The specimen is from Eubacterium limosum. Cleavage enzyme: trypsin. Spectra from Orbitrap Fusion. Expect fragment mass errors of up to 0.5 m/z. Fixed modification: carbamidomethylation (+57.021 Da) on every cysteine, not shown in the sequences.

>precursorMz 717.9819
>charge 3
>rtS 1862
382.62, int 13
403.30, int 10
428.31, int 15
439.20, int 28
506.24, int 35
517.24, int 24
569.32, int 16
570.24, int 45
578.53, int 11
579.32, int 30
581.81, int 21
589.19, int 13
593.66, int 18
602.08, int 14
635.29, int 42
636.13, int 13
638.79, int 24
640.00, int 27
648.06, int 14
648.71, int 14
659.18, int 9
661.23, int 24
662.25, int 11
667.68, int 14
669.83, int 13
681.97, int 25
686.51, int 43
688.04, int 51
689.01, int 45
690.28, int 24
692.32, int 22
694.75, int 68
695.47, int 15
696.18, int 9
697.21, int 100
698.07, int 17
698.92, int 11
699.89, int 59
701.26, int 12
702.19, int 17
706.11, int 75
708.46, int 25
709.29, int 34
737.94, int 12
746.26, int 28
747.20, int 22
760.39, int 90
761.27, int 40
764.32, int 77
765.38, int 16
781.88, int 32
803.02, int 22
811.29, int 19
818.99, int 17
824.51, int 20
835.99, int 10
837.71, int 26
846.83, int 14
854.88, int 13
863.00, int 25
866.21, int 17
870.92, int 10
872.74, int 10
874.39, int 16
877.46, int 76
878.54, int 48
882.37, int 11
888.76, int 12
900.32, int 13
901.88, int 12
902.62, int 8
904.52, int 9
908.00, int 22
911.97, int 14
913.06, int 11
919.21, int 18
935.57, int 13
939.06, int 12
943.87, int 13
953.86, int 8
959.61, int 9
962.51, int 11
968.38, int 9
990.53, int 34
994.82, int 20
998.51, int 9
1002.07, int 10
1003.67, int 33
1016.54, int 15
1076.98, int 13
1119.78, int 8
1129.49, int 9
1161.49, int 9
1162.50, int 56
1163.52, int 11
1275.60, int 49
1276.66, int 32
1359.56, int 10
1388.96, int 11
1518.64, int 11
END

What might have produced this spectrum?
1. DTDEEAVSDAEIIEEEETK | firm

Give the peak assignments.
439.20 y7^2; 506.24 y4; 517.24 b10^2; 581.81 b11^2; 635.29 y5; 636.13 y5 13C; 661.23 b6; 662.25 b6 13C; 694.75 b13^2; 697.21 y12^2; 760.39 b7; 761.27 b7 13C; 764.32 y6; 765.38 y6 13C; 781.88 y14^2; 877.46 y7; 878.54 y7 13C; 968.38 y17^2; 990.53 y8; 1003.67 b18^2; 1162.50 b11; 1163.52 b11 13C; 1275.60 b12; 1276.66 b12 13C

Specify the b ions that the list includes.
b6, b7, b10, b11, b12, b13 and b18.

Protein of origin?
Uncharacterized protein (PTZ04_12255, A0ABT5UQ25), residues 117 to 135; the same sequence is also encoded elsewhere (other genes: 2).

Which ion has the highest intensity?
m/z 697.21 is due to y12^2, that is, the last 12 residues (SDAEIIEEEETK), charge 2+.

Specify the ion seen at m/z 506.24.
At m/z 506.24 the ion is y4, which denotes the last 4 residues (EETK), charge 1+.